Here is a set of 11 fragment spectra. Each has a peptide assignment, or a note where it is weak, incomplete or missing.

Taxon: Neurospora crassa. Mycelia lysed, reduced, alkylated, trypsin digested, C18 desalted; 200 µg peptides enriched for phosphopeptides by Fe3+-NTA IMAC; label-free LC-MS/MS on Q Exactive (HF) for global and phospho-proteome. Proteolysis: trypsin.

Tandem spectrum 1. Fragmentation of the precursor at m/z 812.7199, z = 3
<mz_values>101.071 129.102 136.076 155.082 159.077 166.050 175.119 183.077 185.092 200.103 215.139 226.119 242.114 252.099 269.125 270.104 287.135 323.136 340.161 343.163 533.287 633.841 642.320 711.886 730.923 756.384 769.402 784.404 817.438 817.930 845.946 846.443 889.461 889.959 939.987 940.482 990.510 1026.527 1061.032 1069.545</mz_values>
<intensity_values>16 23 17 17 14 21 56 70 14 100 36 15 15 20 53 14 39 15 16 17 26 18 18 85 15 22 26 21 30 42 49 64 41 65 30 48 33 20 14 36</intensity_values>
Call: AQSATTSGPNGVSGLPRPGS[Phospho]GMGLR isolated at M+1 0.90; else AQSATTSGPNGVS[Phospho]GLPRPGSGMGLR isolated at M+1 0.10
The site of the modification is ambiguous.
Elemental formula: C96H164N33O37PS
Share of listed intensity explained: 76%
Bond coverage: 4 of 24
Taxon: Neurospora crassa
Neutral mass: 2435.138 Da (M+1 peak)
Fragment ions (top candidate): 175.119 y1 | 533.287 y5 | 200.103 b2 | 287.135 b3 | 756.384 y8-98 | 633.841 y13-98^2 | 711.886 y15-98^2 | 817.438 y17-98^2 | 845.946 y18-98^2 | 889.461 y19-98^2 | 939.987 y20-98^2 | 990.510 y21-98^2 | 1069.545 y23-98^2 | 183.077 b2-17 | 269.125 b3-18 | 270.104 b3-17 | 340.161 b4-18 | 155.082 internal GP | 159.077 internal SA | 242.114 internal SGP | 343.163 internal TSGP | 101.071 imm Q | 846.443 y18-98^2 isotope | 889.959 y19-98^2 isotope | 940.482 y20-98^2 isotope

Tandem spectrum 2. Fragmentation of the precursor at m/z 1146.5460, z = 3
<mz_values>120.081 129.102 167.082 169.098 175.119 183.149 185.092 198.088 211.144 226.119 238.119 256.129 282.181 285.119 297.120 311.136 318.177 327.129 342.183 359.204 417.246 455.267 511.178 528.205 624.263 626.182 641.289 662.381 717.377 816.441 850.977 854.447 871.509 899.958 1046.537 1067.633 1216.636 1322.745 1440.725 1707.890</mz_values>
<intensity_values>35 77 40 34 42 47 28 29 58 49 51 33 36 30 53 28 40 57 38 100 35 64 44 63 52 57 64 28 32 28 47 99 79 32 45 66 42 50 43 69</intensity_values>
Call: S[Phospho]NTNEILSISTETASTPGISHAVTEVNMLPSR isolated at M+1 0.65; else SNT[Phospho]NEILSISTETASTPGISHAVTEVNMLPSR isolated at M+1 0.25
The site of the modification is ambiguous.
Taxon: Neurospora crassa
Neutral mass: 3436.616 Da (M+1 peak)
Fragment ions (top candidate): 175.119 y1 | 359.204 y3 | 717.377 y6 | 816.441 y7 | 1046.537 y9 | 1216.636 y11 | 1440.725 y13 | 1707.890 y16 | 854.447 y16^2 | 626.182 b5 | 285.119 b3-98 | 528.205 b5-98 | 641.289 b6-98 | 167.082 internal PS-18 | 183.149 internal LP-28 | 185.092 internal PS | 211.144 internal LP | 238.119 internal TPG-18 | 256.129 internal TPG | 342.183 internal MLP

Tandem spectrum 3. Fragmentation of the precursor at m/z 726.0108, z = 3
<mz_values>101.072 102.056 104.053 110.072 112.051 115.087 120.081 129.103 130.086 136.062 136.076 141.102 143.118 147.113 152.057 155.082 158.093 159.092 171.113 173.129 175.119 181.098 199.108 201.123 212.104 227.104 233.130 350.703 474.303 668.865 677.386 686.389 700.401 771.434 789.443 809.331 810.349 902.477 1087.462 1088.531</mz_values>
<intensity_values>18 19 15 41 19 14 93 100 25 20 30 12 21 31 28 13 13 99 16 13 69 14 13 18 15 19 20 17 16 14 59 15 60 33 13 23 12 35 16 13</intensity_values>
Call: RTTMVGT[Phospho]PYWMAPEVVTR isolated at M+1 0.45; else RTTMVGTPY[Phospho]WMAPEVVTR isolated at M+1 0.20; else RTT[Phospho]MVGTPYWMAPEVVTR isolated at M+1 0.10; else RT[Phospho]TMVGTPYWMAPEVVTR isolated at M+1 0.10
The site of the modification is ambiguous.
Taxon: Neurospora crassa
Neutral mass: 2175.011 Da (M+1 peak)
Fragment ions (top candidate): 175.119 y1 | 474.303 y4 | 700.401 y6 | 350.703 y6^2 | 771.434 y7 | 902.477 y8 | 1087.462 b9 | 158.093 y1-17 | 809.331 b7-18 | 102.056 imm E | 104.053 imm M | 136.076 imm Y | 159.092 imm W

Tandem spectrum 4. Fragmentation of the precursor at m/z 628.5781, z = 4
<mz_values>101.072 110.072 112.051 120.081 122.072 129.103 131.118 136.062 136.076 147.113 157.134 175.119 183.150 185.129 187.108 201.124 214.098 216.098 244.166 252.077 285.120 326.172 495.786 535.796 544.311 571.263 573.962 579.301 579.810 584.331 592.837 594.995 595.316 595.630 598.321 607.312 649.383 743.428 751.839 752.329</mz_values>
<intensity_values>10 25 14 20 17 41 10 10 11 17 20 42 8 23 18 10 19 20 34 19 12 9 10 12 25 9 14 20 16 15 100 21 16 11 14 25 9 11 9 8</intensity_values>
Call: TNS[Phospho]LTVISQSTLPPPSRPQHLR isolated at M+2 0.50; else TNSLT[Phospho]VISQSTLPPPSRPQHLR isolated at M+2 0.20; else TNSLTVIS[Phospho]QSTLPPPSRPQHLR isolated at M+2 0.10; else another sequence or form 0.20
The site of the modification is ambiguous.
Neutral mass: 2510.283 Da (M+2 peak)
Fragment ions (top candidate): 175.119 y1 | 495.786 y8^2 | 544.311 y9^2 | 592.837 y10^2 | 649.383 y11^2 | 743.428 y13^2 | 216.098 b2 | 535.796 y9-17^2 | 584.331 y10-17^2 | 285.120 b3-98 | 598.321 b6-98 | 101.072 imm Q | 110.072 imm H

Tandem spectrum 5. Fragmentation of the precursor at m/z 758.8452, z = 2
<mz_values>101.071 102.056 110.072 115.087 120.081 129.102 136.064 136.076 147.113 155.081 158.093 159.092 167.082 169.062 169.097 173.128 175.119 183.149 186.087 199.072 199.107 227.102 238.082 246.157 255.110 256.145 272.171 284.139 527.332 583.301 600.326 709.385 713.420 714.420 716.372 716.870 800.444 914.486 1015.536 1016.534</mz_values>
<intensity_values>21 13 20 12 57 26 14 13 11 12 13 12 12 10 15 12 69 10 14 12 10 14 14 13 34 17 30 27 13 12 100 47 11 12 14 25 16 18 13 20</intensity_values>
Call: ANS[Phospho]FTNSIPAWAR isolated at M+2 0.98
Elemental formula: C64H96N19O22P
Share of listed intensity explained: 50%
Bond coverage: 7 of 12
Taxon: Neurospora crassa
Neutral mass: 1515.676 Da (M+2 peak)
Fragment ions: 175.119 y1 | 246.157 y2 | 600.326 y5 | 800.444 y7 | 914.486 y8 | 1015.536 y9 | 186.087 b2 | 583.301 y5-17 | 169.062 b2-17 | 255.110 b3-98 | 158.093 a2 | 169.097 internal PA | 120.081 imm F | 159.092 imm W | 1016.534 y9 isotope

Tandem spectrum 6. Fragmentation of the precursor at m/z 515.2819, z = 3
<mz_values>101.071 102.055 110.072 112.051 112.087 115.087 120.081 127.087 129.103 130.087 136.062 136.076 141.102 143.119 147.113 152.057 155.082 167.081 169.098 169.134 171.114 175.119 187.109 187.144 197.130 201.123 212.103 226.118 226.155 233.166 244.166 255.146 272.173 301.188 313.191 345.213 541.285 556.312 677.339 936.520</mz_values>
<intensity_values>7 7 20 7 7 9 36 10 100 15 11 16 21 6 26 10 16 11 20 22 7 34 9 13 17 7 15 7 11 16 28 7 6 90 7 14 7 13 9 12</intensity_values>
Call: APVIKPS[Phospho]TLPNPTK isolated at M+1 0.50; else APVIKPST[Phospho]LPNPTK isolated at M+1 0.35; else another sequence or form 0.15
The site of the modification is ambiguous.
Taxon: Neurospora crassa
Neutral mass: 1542.824 Da (M+1 peak)
Fragment ions (top candidate): 147.113 y1 | 345.213 y3 | 556.312 y5 | 169.098 b2 | 129.103 y1-18 | 130.087 y1-17 | 936.520 y9-98 | 141.102 a2

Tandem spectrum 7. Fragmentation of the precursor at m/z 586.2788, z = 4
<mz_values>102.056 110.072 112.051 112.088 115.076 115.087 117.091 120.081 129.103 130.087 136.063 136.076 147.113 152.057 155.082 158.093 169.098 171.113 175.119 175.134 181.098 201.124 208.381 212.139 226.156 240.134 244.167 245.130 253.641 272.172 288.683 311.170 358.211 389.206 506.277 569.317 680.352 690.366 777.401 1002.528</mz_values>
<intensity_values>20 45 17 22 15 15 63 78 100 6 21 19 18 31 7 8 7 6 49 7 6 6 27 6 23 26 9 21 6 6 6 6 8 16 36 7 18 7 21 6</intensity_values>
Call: EKAT[Phospho]SDEEIEKPKSPSPFSR 0.85; else another sequence or form 0.15
Elemental formula: C97H157N26O39P
Error: +0.9 ppm
Share of listed intensity explained: 39%
Bond coverage: 5 of 19
Neutral mass: 2341.086 Da
Fragment ions: 175.119 y1 | 506.277 y4 | 253.641 y4^2 | 690.366 y6 | 777.401 y7 | 389.206 y7^2 | 1002.528 y9 | 158.093 y1-17 | 245.130 y4-17^2 | 240.134 b2-18 | 311.170 b3-18 | 102.056 a1 | 112.088 imm R-17 | 120.081 imm F

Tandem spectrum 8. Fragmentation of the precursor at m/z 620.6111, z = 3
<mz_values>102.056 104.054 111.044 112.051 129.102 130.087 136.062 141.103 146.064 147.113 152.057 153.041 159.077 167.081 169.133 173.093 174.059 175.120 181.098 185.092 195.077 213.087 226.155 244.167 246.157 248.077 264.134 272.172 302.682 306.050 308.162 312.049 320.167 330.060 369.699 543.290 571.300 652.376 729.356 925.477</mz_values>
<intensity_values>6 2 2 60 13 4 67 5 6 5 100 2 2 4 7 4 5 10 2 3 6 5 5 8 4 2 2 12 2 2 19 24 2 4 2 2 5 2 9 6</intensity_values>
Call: T[Phospho]RSDS[Phospho]KVPVGEAPEAR isolated at M+1 0.20; else T[Phospho]RS[Phospho]DSKVPVGEAPEAR isolated at M+1 0.15; else TRS[Phospho]DS[Phospho]KVPVGEAPEAR isolated at M+1 0.10; else another sequence or form 0.55
The site of the modification is ambiguous.
Neutral mass: 1858.811 Da (M+1 peak)
Fragment ions (top candidate): 175.120 y1 | 246.157 y2 | 543.290 y5 | 729.356 y7 | 925.477 y9 | 102.056 imm E

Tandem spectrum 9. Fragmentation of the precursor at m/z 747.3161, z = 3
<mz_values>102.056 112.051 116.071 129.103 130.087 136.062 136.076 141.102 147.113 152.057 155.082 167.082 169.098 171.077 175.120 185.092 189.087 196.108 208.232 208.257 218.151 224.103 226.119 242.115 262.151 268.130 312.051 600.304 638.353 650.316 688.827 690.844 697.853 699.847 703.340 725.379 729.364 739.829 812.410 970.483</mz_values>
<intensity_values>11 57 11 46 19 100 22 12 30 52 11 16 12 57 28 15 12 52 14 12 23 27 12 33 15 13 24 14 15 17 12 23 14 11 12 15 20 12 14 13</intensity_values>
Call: STAPS[Phospho]TAGNSADEGTSSGSYLAK isolated at M+1 0.25; else STAPSTAGNS[Phospho]ADEGTSSGSYLAK isolated at M+1 0.20; else STAPST[Phospho]AGNSADEGTSSGSYLAK isolated at M+1 0.15; else S[Phospho]TAPSTAGNSADEGTSSGSYLAK isolated at M+1 0.10; else another sequence or form 0.30
The site of the modification is ambiguous.
Neutral mass: 2238.926 Da (M+1 peak)
Fragment ions (top candidate): 147.113 y1 | 218.151 y2 | 638.353 y6 | 725.379 y7 | 812.410 y8 | 970.483 y10 | 189.087 b2 | 129.103 y1-18 | 130.087 y1-17 | 171.077 b2-18 | 242.115 b3-18 | 102.056 imm E | 136.076 imm Y

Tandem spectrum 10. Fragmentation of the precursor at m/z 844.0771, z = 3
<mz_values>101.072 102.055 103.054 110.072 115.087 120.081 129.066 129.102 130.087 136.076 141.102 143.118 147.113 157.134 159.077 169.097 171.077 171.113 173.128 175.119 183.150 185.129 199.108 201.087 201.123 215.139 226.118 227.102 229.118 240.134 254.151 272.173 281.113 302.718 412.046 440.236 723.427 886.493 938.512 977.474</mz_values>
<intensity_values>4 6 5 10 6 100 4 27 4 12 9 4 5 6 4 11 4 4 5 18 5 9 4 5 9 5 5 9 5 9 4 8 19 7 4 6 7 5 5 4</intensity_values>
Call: IASDLSVIES[Phospho]SAEM[Oxidation]LYGLIHQR isolated at M+2 0.15; else IASDLSVIESS[Phospho]AEM[Oxidation]LYGLIHQR isolated at M+2 0.15; else IASDLS[Phospho]VIESSAEM[Oxidation]LYGLIHQR isolated at M+2 0.15; else IAS[Phospho]DLSVIESSAEM[Oxidation]LYGLIHQR isolated at M+2 0.10; else another sequence or form 0.45
The site of the modification is ambiguous.
Neutral mass: 2529.209 Da (M+2 peak)
Fragment ions (top candidate): 175.119 y1 | 440.236 y3 | 723.427 y6 | 886.493 y7 | 185.129 b2 | 254.151 b3-18 | 157.134 a2 | 101.072 imm Q | 102.055 imm E | 110.072 imm H | 136.076 imm Y

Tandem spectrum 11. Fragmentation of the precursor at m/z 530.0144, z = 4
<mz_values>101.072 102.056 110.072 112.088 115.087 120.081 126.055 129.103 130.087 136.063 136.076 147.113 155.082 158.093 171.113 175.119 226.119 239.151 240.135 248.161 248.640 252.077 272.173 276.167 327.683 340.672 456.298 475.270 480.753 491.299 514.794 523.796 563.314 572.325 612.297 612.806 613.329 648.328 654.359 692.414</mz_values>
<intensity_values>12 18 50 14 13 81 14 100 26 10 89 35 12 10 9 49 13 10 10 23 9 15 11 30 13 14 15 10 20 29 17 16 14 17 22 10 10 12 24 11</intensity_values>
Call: KQPQLS[Phospho]ETEIDIYTSRK isolated at M+1 0.70; else another sequence or form 0.30
Neutral mass: 2116.028 Da (M+1 peak)
Fragment ions: 147.113 y1 | 491.299 y4 | 654.359 y5 | 327.683 y5^2 | 613.329 y10^2 | 129.103 y1-18 | 130.087 y1-17 | 239.151 b2-18 | 240.135 b2-17 | 120.081 b2-18^2 | 101.072 imm Q | 102.056 imm E | 112.088 imm R-17 | 136.076 imm Y